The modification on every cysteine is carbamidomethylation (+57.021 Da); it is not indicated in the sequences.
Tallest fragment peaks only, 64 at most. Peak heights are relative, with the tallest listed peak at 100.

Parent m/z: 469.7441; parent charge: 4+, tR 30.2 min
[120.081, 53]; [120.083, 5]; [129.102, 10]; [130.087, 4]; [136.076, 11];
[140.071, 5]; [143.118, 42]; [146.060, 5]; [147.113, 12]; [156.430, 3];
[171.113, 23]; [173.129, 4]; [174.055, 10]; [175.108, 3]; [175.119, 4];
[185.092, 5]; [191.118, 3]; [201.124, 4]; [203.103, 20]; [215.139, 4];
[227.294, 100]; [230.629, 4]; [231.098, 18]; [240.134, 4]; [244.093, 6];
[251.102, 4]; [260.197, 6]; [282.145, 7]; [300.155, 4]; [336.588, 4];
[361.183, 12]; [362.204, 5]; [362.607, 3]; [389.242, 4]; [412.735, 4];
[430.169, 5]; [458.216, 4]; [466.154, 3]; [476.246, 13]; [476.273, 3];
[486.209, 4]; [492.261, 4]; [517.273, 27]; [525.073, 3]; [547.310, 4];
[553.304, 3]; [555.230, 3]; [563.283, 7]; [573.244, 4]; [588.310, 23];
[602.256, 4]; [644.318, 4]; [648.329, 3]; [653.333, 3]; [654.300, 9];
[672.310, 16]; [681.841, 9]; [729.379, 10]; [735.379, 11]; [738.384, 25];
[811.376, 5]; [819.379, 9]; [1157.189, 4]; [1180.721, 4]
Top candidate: AVTELGRPVAESW(kyn)NSQK
P(correct): 0.75
Assignments:
129.102: y1-H2O+
130.087: y1-NH3+
143.118: a2+
147.113: y1+
171.113: b2+
282.145: internal ELG-H2O
300.155: internal ELG
362.204: y3+
412.735: b8++
476.246: y4+
653.333: y11++
681.841: y12++
729.379: y13-H2O++
738.384: y13++

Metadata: The sample comes from Homo sapiens. Tissue was pulverised and extracted in RIPA buffer. EVs were isolated by collagenase digestion, size exclusion chromatography and density gradient ultracentrifugation. Digestion used the PreOmics iST kit (Lys-C/trypsin). Label-free LC-MS/MS was run on an Orbitrap Exploris 480. Digestion enzyme: trypsin. Spectra from Orbitrap Exploris 480, fragmentation method HCD.